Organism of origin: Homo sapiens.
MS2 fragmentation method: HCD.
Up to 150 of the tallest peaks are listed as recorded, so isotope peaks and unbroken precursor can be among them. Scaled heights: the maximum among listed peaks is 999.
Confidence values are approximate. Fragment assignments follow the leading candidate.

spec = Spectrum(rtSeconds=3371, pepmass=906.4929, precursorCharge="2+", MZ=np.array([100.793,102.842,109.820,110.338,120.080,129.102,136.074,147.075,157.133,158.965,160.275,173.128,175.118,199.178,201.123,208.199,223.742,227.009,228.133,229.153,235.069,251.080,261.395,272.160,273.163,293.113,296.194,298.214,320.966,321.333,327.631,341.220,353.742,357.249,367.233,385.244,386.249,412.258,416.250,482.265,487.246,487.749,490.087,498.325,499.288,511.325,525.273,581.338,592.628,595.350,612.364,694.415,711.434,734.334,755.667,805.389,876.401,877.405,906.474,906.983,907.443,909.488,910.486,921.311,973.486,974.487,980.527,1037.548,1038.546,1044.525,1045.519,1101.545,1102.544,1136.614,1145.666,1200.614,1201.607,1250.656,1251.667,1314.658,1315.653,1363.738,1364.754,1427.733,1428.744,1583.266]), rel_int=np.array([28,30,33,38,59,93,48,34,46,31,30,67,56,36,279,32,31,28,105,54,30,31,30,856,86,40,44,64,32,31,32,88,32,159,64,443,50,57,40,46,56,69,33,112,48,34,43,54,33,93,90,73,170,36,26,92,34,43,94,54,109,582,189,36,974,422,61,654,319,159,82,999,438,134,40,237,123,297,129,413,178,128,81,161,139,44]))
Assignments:
mz,ion
175.118,y1 +R
805.389,y8
973.486,y10 +PA
487.246,y10^2
1044.525,y11 +A
1101.545,y12 +G
1200.614,y13 +V
1314.658,y14 +N
1427.733,y15 +L
201.123,b2 +SL
272.160,b3 +A
385.244,b4 +I
498.325,b5 +L
612.364,b6 +N
711.434,b7 +V
909.488,y10-64
980.527,y11-64
1037.548,y12-64
1136.614,y13-64
1250.656,y14-64
1363.738,y15-64
367.233,b4-18
595.350,b6-17
694.415,b7-17
173.128,a2
357.249,a4
228.133,int. LN
298.214,int. LAI
341.220,int. ILN
412.258,int. AILN
273.163,b3 isotope
386.249,b4 isotope
487.749,y10^2 isotope
910.486,y10-64 isotope
974.487,y10 isotope
1038.546,y12-64 isotope
1045.519,y11 isotope
1102.544,y12 isotope
1201.607,y13 isotope
1251.667,y14-64 isotope
1315.653,y14 isotope
1428.744,y15 isotope
Call: SLAILNVGAPAAGM[Oxidation]NAAVR
Probability correct: 99%
Mods: oxidation on M14
Molecular formula: C77H134N24O24S
Theoretical neutral mass: 1810.9724 Da
Share of listed intensity explained: 84%
Bonds covered: 10 of 18
Protein: ATP-dependent 6-phosphofructokinase, liver type (PFKL, P17858)
Location: 401-419
Protein's organism: Homo sapiens
Neutral mass: 1810.971 Da
Order not fixed by the main ion series: S1-L2, P10-A11, A12-V18